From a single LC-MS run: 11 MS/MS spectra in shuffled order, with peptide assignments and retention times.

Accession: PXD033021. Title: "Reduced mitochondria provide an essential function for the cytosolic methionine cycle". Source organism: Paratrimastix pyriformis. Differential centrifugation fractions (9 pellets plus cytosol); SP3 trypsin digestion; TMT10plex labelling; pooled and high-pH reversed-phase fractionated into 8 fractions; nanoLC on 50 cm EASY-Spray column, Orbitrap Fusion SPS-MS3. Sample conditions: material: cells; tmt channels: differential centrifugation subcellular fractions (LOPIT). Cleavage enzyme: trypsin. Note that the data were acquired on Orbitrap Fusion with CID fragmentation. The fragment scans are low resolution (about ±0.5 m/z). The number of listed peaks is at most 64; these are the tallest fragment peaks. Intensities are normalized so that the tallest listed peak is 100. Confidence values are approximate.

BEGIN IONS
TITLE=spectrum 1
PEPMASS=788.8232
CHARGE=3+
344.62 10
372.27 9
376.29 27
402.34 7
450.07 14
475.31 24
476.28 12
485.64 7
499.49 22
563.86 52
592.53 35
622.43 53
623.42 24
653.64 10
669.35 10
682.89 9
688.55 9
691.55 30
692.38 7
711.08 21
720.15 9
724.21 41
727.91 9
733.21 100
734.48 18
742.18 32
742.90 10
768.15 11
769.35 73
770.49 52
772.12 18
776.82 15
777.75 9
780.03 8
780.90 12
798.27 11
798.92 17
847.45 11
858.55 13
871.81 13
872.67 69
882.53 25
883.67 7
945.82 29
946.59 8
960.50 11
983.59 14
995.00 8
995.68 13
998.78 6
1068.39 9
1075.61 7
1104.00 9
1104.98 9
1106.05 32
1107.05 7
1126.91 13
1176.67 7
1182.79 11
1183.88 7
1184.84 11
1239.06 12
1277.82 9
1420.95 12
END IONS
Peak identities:
* 376.29 = y(1)
* 475.31 = y(2)
* 622.43 = y(3)
* 769.35 = y(4)
* 882.53 = y(5)
* 983.59 = y(6)
* 688.55 = b(2)
* 344.62 = b(2)++
* 450.07 = b(4)++
* 499.49 = b(5)++
* 563.86 = b(6)++
* 592.53 = b(7)++
* 691.55 = b(9)++
* 742.18 = b(10)++
* 798.92 = b(11)++
* 945.82 = b(13)++
* 995.00 = b(14)++
* 682.89 = b(9)-NH3++ or b(9)-H2O++
* 623.42 = y(3) isotope
* 883.67 = y(5) isotope
Putative IDs:
#1 [TMT6plex]-TK[TMT6plex]PLVEGPTTLFFVK[TMT6plex]	99%
tR = 126.3 min

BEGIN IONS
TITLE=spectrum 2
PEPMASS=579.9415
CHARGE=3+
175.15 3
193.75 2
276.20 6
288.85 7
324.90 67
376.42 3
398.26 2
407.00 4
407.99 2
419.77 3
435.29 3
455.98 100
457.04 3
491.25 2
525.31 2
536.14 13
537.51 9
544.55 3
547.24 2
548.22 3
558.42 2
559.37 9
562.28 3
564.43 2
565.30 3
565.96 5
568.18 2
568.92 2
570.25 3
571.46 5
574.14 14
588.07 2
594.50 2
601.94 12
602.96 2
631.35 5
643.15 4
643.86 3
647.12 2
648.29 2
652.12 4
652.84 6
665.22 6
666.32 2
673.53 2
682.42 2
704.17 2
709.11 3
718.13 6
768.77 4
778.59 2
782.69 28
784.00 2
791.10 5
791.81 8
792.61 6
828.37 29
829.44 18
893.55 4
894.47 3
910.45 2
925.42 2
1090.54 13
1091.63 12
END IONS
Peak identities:
* 175.15 = y(1)
* 435.29 = y(3)
* 536.14 = y(4)
* 665.22 = y(5)
* 828.37 = y(6)
* 1090.54 = y(8)
* 193.75 = b(1)++
* 648.29 = b(3)
* 324.90 = b(3)++
* 398.26 = b(4)++
* 910.45 = b(5)
* 455.98 = b(5)++
* 537.51 = b(6)++
* 601.94 = b(7)++
* 782.69 = b(10)++
* 631.35 = b(3)-NH3
* 574.14 = p-H2O+++
* 666.32 = y(5) isotope
* 829.44 = y(6) isotope
Putative IDs:
#1 [TMT6plex]-RFDFDYETMER	99%
tR = 89.5 min

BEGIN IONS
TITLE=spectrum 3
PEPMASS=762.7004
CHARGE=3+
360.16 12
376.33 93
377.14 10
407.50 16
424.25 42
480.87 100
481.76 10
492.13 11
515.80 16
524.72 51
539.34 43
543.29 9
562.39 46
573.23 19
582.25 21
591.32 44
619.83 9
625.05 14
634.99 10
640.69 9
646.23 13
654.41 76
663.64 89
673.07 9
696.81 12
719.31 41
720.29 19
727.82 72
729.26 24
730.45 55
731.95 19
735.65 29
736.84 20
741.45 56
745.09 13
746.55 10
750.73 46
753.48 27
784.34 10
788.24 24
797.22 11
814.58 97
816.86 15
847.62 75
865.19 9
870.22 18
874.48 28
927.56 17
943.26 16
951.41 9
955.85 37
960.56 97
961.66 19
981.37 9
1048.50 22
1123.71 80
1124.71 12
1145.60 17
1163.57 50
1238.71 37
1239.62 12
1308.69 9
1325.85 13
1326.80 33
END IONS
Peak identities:
* 376.33 = y(1)
* 539.34 = y(2)
* 654.41 = y(3)
* 814.58 = y(4)
* 1048.50 = y(6)
* 1163.57 = y(7)
* 582.25 = y(7)++
* 1326.80 = y(8)
* 784.34 = y(10)++
* 591.32 = b(3)
* 719.31 = b(4)
* 847.62 = b(5)
* 960.56 = b(6)
* 1123.71 = b(7)
* 562.39 = b(7)++
* 1238.71 = b(8)
* 619.83 = b(8)++
* 1325.85 = b(9)
* 663.64 = b(9)++
* 816.86 = b(11)++
* 874.48 = b(12)++
* 955.85 = b(13)++
* 377.14 = y(1) isotope
* 1124.71 = b(7) isotope
* 1239.62 = b(8) isotope
Putative IDs:
#1 [TMT6plex]-DFVQQLYDSM[Oxidation]C[Carbamidomethyl]DYK[TMT6plex]	99%
tR = 121.9 min

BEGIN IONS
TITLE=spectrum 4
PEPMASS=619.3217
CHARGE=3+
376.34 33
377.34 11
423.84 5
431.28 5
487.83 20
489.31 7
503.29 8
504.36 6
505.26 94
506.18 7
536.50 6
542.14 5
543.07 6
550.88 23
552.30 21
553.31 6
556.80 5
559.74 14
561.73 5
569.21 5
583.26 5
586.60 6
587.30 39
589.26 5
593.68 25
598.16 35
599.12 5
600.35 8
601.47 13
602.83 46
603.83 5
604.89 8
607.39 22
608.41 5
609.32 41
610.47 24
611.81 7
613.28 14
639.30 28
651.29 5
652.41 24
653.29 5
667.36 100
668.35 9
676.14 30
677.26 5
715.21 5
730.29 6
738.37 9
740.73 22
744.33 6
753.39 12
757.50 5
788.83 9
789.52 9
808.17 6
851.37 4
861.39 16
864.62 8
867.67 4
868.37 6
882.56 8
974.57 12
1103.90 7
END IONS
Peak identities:
* 376.34 = y(1)
* 505.26 = y(2)
* 652.41 = y(3)
* 753.39 = y(4)
* 882.56 = y(5)
* 601.47 = b(3)
* 730.29 = b(4)
* 861.39 = b(5)
* 431.28 = b(5)++
* 974.57 = b(6)
* 487.83 = b(6)++
* 552.30 = b(7)++
* 602.83 = b(8)++
* 676.14 = b(9)++
* 583.26 = b(3)-H2O
* 667.36 = b(9)-H2O++
* 740.73 = b(10)++ or y(10)-H2O++
* 377.34 = y(1) isotope
* 506.18 = y(2) isotope
* 653.29 = y(3) isotope
Putative IDs:
#1 [TMT6plex]-EQNEMIETFEK[TMT6plex]	99%
tR = 99.1 min

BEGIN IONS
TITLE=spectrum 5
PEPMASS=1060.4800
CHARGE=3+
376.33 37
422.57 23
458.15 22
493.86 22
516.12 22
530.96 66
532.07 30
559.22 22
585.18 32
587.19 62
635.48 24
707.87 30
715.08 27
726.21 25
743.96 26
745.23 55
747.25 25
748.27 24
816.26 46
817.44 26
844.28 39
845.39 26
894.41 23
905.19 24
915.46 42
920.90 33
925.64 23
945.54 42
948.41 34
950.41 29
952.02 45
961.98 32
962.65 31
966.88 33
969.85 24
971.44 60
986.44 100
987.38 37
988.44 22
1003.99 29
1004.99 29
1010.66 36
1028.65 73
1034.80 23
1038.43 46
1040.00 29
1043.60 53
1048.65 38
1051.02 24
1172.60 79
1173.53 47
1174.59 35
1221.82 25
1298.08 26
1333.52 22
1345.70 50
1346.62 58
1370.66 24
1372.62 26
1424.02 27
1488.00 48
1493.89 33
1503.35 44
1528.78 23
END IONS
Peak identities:
* 585.18 = y(4)
* 745.23 = y(5)
* 816.26 = y(6)
* 530.96 = y(8)++
* 1345.70 = y(11)
* 915.46 = b(6)
* 986.44 = b(7)
* 493.86 = b(7)++
* 1172.60 = b(9)
* 1372.62 = b(11)
* 1003.99 = b(17)++
* 1503.35 = b(25)++
* 844.28 = b(14)++ or b(5)
* 817.44 = y(6) isotope
* 987.38 = b(7) isotope
Putative IDs:
#1 [TMT6plex]-NLEEEAAADAEDAEFGDLPFAC[Carbamidomethyl]HIC[Carbamidomethyl]R	99%
tR = 132.3 min

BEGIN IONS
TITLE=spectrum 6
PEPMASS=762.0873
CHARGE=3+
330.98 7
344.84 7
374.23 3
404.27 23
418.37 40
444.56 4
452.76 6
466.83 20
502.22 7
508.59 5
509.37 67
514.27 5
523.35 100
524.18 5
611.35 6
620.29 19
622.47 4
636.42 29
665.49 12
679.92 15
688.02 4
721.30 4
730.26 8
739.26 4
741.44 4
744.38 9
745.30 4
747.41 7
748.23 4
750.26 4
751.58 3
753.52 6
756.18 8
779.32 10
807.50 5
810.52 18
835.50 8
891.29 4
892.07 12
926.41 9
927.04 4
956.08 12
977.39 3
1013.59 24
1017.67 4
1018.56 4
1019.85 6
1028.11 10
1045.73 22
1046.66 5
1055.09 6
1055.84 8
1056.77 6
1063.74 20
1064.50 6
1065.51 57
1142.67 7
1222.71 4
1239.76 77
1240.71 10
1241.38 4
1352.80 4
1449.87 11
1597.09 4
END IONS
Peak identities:
* 374.23 = y(3)
* 502.22 = y(4)
* 665.49 = y(5)
* 779.32 = y(6)
* 926.41 = y(7)
* 1013.59 = y(8)
* 1239.76 = y(10)
* 620.29 = y(10)++
* 1352.80 = y(11)
* 1449.87 = y(12)
* 344.84 = b(2)++
* 835.50 = b(3)
* 418.37 = b(3)++
* 466.83 = b(4)++
* 1045.73 = b(5)
* 523.35 = b(5)++
* 636.42 = b(7)++
* 679.92 = b(8)++
* 753.52 = b(9)++
* 810.52 = b(10)++
* 892.07 = b(11)++
* 956.08 = b(12)++
* 1055.84 = b(14)++
* 744.38 = b(9)-H2O++
* 807.50 = a(3)
* 1046.66 = b(5) isotope
* 1240.71 = y(10) isotope
Putative IDs:
#1 [TMT6plex]-TK[TMT6plex]FPLPESFNYQQAR	99%
tR = 101.2 min

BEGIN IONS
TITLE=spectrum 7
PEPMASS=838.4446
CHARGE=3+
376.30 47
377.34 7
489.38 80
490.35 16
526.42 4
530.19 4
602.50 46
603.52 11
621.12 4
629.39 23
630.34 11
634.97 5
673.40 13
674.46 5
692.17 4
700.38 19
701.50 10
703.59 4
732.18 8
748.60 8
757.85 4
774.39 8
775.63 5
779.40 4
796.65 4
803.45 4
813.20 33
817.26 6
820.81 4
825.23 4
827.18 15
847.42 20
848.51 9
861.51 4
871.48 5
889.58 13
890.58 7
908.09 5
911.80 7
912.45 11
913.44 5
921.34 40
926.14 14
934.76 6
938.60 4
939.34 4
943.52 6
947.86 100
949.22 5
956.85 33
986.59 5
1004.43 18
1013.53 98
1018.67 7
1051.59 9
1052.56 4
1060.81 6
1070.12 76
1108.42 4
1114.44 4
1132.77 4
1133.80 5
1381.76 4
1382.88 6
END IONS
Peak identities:
* 376.30 = y(1)
* 489.38 = y(2)
* 602.50 = y(3)
* 673.40 = y(4)
* 889.58 = y(6)
* 1018.67 = y(7)
* 1132.77 = y(8)
* 703.59 = y(10)++
* 732.18 = y(11)++
* 530.19 = b(3)
* 629.39 = b(4)
* 700.38 = b(5)
* 847.42 = b(6)
* 1051.59 = b(8)
* 634.97 = b(10)++
* 1381.76 = b(11)
* 748.60 = b(12)++
* 813.20 = b(13)++
* 921.34 = b(15)++
* 956.85 = b(16)++
* 871.48 = y(6)-H2O
* 861.51 = b(14)-H2O++
* 377.34 = y(1) isotope
* 490.35 = y(2) isotope
* 603.52 = y(3) isotope
* 630.34 = b(4) isotope
* 674.46 = y(4) isotope
* 701.50 = b(5) isotope
* 848.51 = b(6) isotope
* 890.58 = y(6) isotope
* 1052.56 = b(8) isotope
Putative IDs:
#1 [TMT6plex]-AQTVAFGM[Oxidation]GC[Carbamidomethyl]LNEDTAILK[TMT6plex]	99%
tR = 118.8 min

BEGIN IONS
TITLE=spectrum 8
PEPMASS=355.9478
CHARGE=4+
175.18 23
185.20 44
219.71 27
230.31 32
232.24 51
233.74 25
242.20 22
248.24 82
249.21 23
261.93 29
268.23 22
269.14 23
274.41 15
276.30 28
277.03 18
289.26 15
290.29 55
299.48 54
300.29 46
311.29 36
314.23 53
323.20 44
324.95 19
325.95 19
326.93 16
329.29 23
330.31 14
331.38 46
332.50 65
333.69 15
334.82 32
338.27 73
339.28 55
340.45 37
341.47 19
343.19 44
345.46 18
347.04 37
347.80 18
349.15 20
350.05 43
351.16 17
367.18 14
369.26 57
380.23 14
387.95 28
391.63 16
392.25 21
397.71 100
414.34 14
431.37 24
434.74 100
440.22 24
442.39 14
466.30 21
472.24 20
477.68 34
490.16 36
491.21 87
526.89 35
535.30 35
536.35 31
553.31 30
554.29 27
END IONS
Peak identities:
* 175.18 = y(1)
* 232.24 = y(2)
* 369.26 = y(3)
* 440.22 = y(4)
* 553.31 = y(5)
* 466.30 = y(8)++
* 490.16 = b(2)
* 434.74 = b(5)++
* 526.89 = b(7)++
* 472.24 = b(2)-H2O
Putative IDs:
#1 [TMT6plex]-EMHLQLAHGR	99%
tR = 46.6 min

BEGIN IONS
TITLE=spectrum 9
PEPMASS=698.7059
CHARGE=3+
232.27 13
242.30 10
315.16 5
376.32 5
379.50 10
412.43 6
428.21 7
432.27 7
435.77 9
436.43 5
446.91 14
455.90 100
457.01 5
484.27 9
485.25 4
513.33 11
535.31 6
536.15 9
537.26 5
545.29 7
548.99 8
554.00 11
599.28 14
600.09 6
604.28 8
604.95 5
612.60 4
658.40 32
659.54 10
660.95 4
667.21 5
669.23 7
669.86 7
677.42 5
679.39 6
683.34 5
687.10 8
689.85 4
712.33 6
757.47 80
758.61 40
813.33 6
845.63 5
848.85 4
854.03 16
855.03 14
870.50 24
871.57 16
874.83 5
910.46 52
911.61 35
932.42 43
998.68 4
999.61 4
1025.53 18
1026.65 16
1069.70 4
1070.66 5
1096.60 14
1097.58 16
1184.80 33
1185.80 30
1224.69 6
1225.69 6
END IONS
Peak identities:
* 232.27 = y(2)
* 484.27 = y(4)
* 599.28 = y(5)
* 712.33 = y(6)
* 813.33 = y(7)
* 910.46 = y(8)
* 455.90 = y(8)++
* 1025.53 = y(9)
* 513.33 = y(9)++
* 1096.60 = y(10)
* 1224.69 = y(11)
* 432.27 = b(2)
* 545.29 = b(3)
* 658.40 = b(4)
* 757.47 = b(5)
* 379.50 = b(5)++
* 870.50 = b(6)
* 435.77 = b(6)++
* 998.68 = b(7)
* 1069.70 = b(8)
* 535.31 = b(8)++
* 1184.80 = b(9)
* 932.42 = b(15)++
* 446.91 = y(12)+++ or y(8)-H2O++
* 600.09 = y(5) isotope
* 659.54 = b(4) isotope
* 758.61 = b(5) isotope
* 871.57 = b(6) isotope
* 911.61 = y(8) isotope
* 1185.80 = b(9) isotope
* 1225.69 = y(11) isotope
Putative IDs:
#1 [TMT6plex]-SDLLVIQADPTLDHDGR	99%
tR = 106.0 min

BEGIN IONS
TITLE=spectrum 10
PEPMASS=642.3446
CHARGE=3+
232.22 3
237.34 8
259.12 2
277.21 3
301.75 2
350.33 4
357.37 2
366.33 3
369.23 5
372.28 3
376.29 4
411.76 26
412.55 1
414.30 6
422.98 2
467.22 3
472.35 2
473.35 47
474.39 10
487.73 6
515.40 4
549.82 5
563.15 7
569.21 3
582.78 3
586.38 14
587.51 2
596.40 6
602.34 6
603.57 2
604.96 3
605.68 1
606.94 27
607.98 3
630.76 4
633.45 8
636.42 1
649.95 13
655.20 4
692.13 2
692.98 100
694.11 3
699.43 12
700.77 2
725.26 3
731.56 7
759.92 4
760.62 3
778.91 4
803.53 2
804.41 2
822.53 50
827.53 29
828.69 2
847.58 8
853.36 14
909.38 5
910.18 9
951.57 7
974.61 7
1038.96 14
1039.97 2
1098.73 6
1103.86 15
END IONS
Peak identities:
* 232.22 = y(2)
* 369.23 = y(3)
* 596.40 = y(5)
* 822.53 = y(7)
* 411.76 = y(7)++
* 951.57 = y(8)
* 1098.73 = y(9)
* 549.82 = y(9)++
* 515.40 = b(2)
* 586.38 = b(3)
* 699.43 = b(4)
* 827.53 = b(5)
* 974.61 = b(6)
* 1103.86 = b(7)
* 847.58 = b(12)++
* 587.51 = b(3) isotope
* 828.69 = b(5) isotope
Putative IDs:
#1 [TMT6plex]-WVALQFEPENIHGR	99%
tR = 107.6 min

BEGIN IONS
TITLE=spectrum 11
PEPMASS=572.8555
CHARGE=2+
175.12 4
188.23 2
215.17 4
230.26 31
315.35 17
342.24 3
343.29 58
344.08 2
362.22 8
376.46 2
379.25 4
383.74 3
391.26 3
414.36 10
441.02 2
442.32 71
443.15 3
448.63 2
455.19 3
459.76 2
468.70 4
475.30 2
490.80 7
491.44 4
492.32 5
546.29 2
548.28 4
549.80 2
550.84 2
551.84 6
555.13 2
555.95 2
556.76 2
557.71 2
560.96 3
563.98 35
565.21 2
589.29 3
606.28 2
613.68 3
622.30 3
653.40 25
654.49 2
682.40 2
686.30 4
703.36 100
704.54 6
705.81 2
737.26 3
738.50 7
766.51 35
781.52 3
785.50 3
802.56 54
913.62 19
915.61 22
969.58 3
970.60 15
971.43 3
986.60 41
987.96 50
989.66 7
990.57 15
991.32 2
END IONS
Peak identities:
* 175.12 = y(1)
* 379.25 = y(3)
* 492.32 = y(4)
* 703.36 = y(6)
* 802.56 = y(7)
* 343.29 = b(1)
* 442.32 = b(2)
* 653.40 = b(4)
* 766.51 = b(5)
* 913.62 = b(6)
* 970.60 = b(7)
* 215.17 = y(2)-NH3
* 362.22 = y(3)-NH3
* 475.30 = y(4)-NH3
* 589.29 = y(5)-NH3
* 686.30 = y(6)-NH3
* 785.50 = y(7)-NH3
* 315.35 = a(1)
* 414.36 = a(2)
* 738.50 = a(5)
* 563.98 = p-H2O++
* 443.15 = b(2) isotope
* 654.49 = b(4) isotope
* 704.54 = y(6) isotope
* 971.43 = b(7) isotope
Putative IDs:
#1 [TMT6plex]-LVPNLFGR	99%
tR = 118.0 min